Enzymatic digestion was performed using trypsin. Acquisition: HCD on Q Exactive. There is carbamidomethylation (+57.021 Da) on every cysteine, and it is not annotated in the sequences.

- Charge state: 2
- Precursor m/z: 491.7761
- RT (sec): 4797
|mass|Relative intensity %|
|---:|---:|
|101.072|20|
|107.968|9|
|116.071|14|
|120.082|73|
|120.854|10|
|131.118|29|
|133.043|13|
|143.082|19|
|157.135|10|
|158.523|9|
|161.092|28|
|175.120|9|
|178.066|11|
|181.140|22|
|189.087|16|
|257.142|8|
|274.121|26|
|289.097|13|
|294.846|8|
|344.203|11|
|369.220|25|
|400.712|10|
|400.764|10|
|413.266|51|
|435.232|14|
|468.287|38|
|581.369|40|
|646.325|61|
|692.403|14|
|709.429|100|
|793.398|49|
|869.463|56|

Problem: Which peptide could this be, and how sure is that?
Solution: ICQIVSTR[Label:13C(6)]
Confidence: 0.99
Close rivals: none close

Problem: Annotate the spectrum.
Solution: 101.07 imm(Q), 133.04 imm(C(cam)), 161.09 internal-ST-CO, 181.14 y_1, 189.09 internal-ST, 274.12 b_2, 289.10 internal-CQ, 369.22 y_3, 435.23 y_7^2+, 468.29 y_4, 581.37 y_5, 692.40 y_6-NH3, 709.43 y_6, 869.46 y_7

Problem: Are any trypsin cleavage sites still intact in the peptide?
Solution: Zero missed sites.

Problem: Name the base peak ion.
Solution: m/z 709.429 is identified as y_6, representing the last 6 residues (QIVSTR), charge 1+.